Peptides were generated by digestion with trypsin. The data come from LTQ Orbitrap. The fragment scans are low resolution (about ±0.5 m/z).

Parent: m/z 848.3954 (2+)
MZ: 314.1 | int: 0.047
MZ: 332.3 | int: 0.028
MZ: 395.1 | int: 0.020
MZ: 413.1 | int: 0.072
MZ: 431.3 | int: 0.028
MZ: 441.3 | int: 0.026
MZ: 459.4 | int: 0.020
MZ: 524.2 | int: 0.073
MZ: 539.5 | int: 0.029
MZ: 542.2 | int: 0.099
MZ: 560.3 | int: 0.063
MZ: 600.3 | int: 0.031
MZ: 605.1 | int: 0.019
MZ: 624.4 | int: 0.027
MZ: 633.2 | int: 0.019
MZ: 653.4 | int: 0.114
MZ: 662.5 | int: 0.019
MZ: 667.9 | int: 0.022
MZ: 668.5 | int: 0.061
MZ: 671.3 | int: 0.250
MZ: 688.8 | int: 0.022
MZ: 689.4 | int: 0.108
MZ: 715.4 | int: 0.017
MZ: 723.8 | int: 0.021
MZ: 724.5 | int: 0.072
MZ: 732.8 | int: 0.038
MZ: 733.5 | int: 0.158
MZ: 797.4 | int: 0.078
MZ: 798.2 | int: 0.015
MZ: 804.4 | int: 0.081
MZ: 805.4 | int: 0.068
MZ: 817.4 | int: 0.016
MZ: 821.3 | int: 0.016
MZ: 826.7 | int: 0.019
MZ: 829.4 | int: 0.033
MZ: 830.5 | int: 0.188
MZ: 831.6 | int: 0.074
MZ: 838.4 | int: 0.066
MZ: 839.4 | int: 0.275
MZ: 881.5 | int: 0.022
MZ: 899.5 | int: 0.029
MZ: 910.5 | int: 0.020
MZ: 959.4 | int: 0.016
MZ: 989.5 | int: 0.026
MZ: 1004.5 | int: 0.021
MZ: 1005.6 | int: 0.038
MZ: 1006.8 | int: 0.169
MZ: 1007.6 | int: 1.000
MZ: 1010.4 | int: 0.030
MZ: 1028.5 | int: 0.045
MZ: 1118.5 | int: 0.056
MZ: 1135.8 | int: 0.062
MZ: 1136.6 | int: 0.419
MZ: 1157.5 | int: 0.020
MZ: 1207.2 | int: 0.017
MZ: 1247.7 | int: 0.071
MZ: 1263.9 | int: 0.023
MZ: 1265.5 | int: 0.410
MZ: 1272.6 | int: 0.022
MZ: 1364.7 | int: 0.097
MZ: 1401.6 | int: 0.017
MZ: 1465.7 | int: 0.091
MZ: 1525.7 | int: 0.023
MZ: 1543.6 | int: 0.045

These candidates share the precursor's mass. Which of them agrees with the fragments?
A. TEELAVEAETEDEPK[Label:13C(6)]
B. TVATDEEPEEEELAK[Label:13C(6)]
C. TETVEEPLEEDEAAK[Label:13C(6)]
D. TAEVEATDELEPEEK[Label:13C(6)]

Answer: C (TETVEEPLEEDEAAK[Label:13C(6)]). The number of matched b and y ions is 6 for A, 5 for B, 21 for C and 3 for D.

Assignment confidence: secure, 99%
Ions assigned: {"539.5": "y5", "668.5": "y6", "797.4": "y7", "1007.6": "y9", "1136.6": "y10", "1265.5": "y11", "1364.7": "y12", "1465.7": "y13", "733.5": "y13(2+)", "332.3": "b3", "431.3": "b4", "560.3": "b5", "689.4": "b6", "899.5": "b8", "1028.5": "b9", "1157.5": "b10", "1272.6": "b11", "1401.6": "b12", "1543.6": "b14", "989.5": "y9-H2O", "1118.5": "y10-H2O", "1247.7": "y11-H2O", "314.1": "b3-H2O", "413.1": "b4-H2O", "542.2": "b5-H2O", "671.3": "b6-H2O", "881.5": "b8-H2O", "1525.7": "b14-H2O", "839.4": "parent-H2O(2+)", "798.2": "y7 13C"}